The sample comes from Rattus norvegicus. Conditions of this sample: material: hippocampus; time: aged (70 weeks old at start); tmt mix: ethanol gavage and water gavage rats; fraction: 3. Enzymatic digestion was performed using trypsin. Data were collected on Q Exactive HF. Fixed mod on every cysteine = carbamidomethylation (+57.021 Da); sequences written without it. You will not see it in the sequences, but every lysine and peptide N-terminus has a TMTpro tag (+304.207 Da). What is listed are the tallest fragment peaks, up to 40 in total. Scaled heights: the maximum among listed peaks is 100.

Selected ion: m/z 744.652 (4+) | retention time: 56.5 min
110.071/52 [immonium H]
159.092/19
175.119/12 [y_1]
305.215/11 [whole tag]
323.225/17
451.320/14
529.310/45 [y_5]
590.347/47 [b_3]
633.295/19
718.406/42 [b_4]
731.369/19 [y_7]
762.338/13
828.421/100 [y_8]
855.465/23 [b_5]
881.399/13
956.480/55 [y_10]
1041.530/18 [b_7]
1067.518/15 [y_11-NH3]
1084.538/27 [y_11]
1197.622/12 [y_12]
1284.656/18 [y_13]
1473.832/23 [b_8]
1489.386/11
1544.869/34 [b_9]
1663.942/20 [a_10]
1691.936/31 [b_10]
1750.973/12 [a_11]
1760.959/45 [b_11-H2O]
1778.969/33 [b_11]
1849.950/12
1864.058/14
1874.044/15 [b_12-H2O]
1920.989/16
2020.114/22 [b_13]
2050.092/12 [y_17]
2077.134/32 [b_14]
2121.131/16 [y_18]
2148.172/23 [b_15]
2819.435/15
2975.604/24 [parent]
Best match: LGDQHADKAFSIQGAPSDSGPLR (0.99)
Formula: C117[13C]14H209N33[15N]4O41; Intensity explained: 84%; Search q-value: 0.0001